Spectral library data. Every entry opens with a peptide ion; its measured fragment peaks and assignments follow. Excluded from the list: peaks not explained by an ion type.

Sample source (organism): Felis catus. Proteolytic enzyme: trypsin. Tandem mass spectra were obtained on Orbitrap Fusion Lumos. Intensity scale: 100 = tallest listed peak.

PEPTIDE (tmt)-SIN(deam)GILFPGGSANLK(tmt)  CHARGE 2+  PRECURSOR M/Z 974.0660
(120.080,6.7)(immonium F) (230.170,71.9)(tag ion) (286.139,5.9)(int. IN(deam)G) (317.202,19.1)(b1) (376.276,41.7)(y1)
(402.290,10.3)(a2) (430.286,19.0)(b2) (489.360,9.8)(y2) (545.313,100.0)(b3) (584.322,6.3)(b4-H2O)
(602.334,12.0)(b4) (603.401,5.1)(y3) (715.417,18.3)(b5) (800.503,12.9)(a6) (818.494,8.3)(y6)
(828.503,28.7)(b6) (965.061,10.8)(precursor-H2O++) (1119.626,14.1)(y9) (1232.709,8.7)(y10) (1402.821,26.8)(y12)
(1517.847,8.2)(y13)
Reliability: 99%

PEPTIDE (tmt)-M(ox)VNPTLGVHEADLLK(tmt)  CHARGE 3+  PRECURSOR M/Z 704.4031
(110.071,83.5)(immonium H) (230.170,100.0)(tag ion) (267.109,31.6)(int. HE) (358.265,21.9)(y1-H2O) (376.276,87.8)(y1)
(453.174,11.4)(int. HEAD) (489.359,49.9)(y2) (526.320,26.5)(b3-CH4SO) (527.808,33.5)(y7++) (590.319,29.0)(b3)
(597.830,25.1)(b9++) (602.443,59.6)(y3) (662.348,25.2)(b10++) (683.071,70.4)(precursor-CH4SO+++) (697.871,11.0)(b11++)
(717.470,46.3)(y4) (724.415,12.4)(b5-CH4SO) (755.378,14.9)(b12++) (788.421,19.0)(b5) (788.508,83.9)(y5)
(837.500,14.3)(b6-CH4SO) (894.525,52.5)(b7-CH4SO) (901.503,11.6)(b6) (917.549,76.8)(y6) (958.523,50.3)(b7)
(993.592,60.2)(b8-CH4SO) (1054.609,42.7)(y7) (1057.591,46.9)(b8) (1210.691,13.7)(y9)
Reliability: 99%

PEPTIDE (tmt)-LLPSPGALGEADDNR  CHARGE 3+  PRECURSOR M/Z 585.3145
(175.118,32.9)(y1) (230.170,100.0)(tag ion) (289.161,27.8)(y2) (343.253,29.7)(b1) (404.188,12.5)(y3)
(456.337,38.2)(b2) (590.252,16.0)(y5) (622.411,13.9)(b4-H2O) (640.421,37.5)(b4) (776.315,57.7)(y7)
(794.495,24.6)(b6) (865.531,25.7)(b7) (889.396,15.3)(y8) (1017.464,14.4)(y10)
Reliability: 99%

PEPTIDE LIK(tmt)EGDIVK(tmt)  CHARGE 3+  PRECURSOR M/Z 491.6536
(102.055,4.7)(immonium E) (230.170,32.3)(tag ion) (284.088,3.3)(int. EGD-H2O) (302.098,3.9)(int. EGD) (348.237,21.0)(b4-H2O++)
(357.242,13.7)(b4++) (376.276,88.9)(y1) (385.753,12.3)(b5++) (434.261,5.3)(b6-H2O++) (443.266,44.0)(b6++)
(475.344,100.0)(y2) (485.653,3.1)(precursor-H2O+++) (499.809,6.0)(b7++) (584.434,13.2)(b3) (588.429,34.1)(y3)
(703.456,9.4)(y4) (713.476,5.5)(b4) (760.477,16.6)(y5) (867.514,6.3)(b6-H2O) (885.524,13.0)(b6)
(889.522,6.1)(y6) (998.609,3.3)(b7)
Reliability: 98%

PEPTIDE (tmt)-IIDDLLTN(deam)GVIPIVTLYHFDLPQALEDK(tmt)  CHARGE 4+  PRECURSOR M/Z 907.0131
(110.071,6.4)(immonium H) (120.080,5.9)(immonium F) (136.075,6.9)(immonium Y) (183.148,18.8)(int. IP-CO) (211.143,22.0)(int. IP)
(226.118,11.9)(int. PQ) (230.170,21.8)(tag ion) (297.154,6.1)(int. PQA) (310.211,10.9)(int. VIP) (376.275,38.4)(y1)
(400.160,7.9)(int. HFD) (411.259,6.8)(int. PIVT) (456.336,9.1)(b2) (491.302,21.4)(y2) (524.344,6.4)(int. PIVTL)
(571.362,10.4)(b3) (620.344,26.0)(y3) (686.391,71.2)(b4) (733.431,17.5)(y4) (799.474,100.0)(b5)
(804.464,15.6)(y5) (912.558,54.7)(b6) (995.594,8.7)(b7-H2O) (1009.543,10.7)(y15++) (1013.602,14.3)(b7)
(1029.575,42.8)(y7) (1114.610,27.2)(y17++) (1128.621,7.1)(b8) (1142.656,14.2)(y8) (1167.640,6.7)(b9-H2O)
(1184.671,6.4)(b19++) (1185.654,14.5)(b9) (1257.684,15.8)(y9) (1266.718,7.8)(b10-H2O) (1284.724,17.3)(b10)
(1397.798,8.5)(b11) (1404.746,8.0)(y10) (1541.803,14.7)(y11)
Reliability: 85%
Other candidates: (tmt)-IIDDLLTNGVIPIVTLYHFDLPQALEDK(tmt) with an M+1 precursor - 10%

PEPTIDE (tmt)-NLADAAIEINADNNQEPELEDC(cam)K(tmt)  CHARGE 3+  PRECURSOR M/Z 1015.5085
(230.170,41.2)(tag ion) (376.275,33.1)(y1) (536.305,40.4)(y2) (643.360,40.1)(b4) (651.334,34.2)(y3)
(714.397,35.3)(b5) (780.373,30.7)(y4) (785.434,100.0)(b6) (893.459,31.2)(y5) (898.517,42.6)(b7)
(1027.561,43.9)(b8) (1119.550,83.6)(y7)
Reliability: 90%